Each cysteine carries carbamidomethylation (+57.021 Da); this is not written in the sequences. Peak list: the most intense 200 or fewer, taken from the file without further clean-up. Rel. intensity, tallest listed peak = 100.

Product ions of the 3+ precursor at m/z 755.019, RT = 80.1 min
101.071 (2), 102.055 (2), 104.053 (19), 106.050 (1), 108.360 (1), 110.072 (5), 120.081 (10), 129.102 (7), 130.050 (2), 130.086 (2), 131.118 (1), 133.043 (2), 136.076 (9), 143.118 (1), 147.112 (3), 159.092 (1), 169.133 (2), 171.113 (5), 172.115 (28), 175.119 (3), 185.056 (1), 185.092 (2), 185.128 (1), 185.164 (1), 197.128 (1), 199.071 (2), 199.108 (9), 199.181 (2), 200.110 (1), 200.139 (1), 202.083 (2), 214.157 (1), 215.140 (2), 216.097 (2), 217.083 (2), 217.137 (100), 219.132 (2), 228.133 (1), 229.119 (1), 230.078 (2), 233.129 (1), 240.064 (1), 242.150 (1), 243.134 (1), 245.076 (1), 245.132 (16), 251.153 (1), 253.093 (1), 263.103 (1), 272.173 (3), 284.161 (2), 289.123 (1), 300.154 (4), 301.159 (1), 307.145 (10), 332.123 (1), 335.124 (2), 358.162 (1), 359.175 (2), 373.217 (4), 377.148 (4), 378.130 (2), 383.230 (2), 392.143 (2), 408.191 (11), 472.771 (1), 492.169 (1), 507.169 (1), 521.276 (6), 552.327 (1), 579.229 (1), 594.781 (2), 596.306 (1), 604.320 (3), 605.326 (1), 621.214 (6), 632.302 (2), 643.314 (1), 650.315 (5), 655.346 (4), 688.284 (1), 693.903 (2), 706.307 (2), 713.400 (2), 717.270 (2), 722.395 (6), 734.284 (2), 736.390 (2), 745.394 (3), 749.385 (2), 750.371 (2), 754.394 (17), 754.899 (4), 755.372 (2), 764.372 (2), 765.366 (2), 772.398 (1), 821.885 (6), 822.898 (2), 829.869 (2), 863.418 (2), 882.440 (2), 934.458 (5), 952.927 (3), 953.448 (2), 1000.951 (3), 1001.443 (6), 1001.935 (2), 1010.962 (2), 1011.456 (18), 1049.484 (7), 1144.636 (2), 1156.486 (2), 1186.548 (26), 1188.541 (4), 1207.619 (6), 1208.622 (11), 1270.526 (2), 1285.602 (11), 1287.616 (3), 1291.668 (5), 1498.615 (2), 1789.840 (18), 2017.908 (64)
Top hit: MINDFDEIVHDANVELTCK (99%)
Modifications: only the fixed ones
Chemical formula: C96H151N25O34S2
Backbone bonds with an ion: 16 of 18
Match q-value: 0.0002
Order not fixed by the main ion series: M1-I2, E7-I8
Marked peaks: 102.055 is immonium E | 104.053 is immonium M | 110.072 is immonium H | 120.081 is immonium F | 129.102 is y1-H2O | 130.086 is y1-NH3 | 133.043 is immonium C(cam) | 147.112 is y1 | 197.128 is int. LT-H2O | 200.139 is int. IN-CO | 202.083 is int. ND-CO | 215.140 is int. LT | 217.083 is int. DE-CO | 217.137 is a2 | 228.133 is int. IN | 229.119 is int. VE | 230.078 is int. ND | 243.134 is int. EI | 245.076 is int. DE | 245.132 is b2 | 253.093 is int. HD | 263.103 is int. DF | 307.145 is y2 | 358.162 is int. DEI | 359.175 is b3 | 378.130 is int. DFD | 392.143 is int. FDE | 408.191 is y3 | 492.169 is int. NDFD | 507.169 is int. DFDE | 521.276 is y4 | 632.302 is y5-H2O | 643.314 is y11 2+ | 650.315 is y5 | 749.385 is y6 | 764.372 is y13 2+ | 821.885 is y14 2+ | 863.418 is y7 | 934.458 is y8 | 952.927 is y16 2+ | 1000.951 is y17-H2O 2+ | 1001.443 is y17-NH3 2+ | 1049.484 is y9 | 1186.548 is y10 | 1285.602 is y11 | 1789.840 is y15

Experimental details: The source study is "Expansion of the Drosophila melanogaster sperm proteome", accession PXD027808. Organism: Drosophila melanogaster. Experimental condition: strain: w1118; material: sperm from seminal vesicles; time: 7 days old; medium: cornmeal medium. Cleavage enzyme: trypsin. Run on Q Exactive.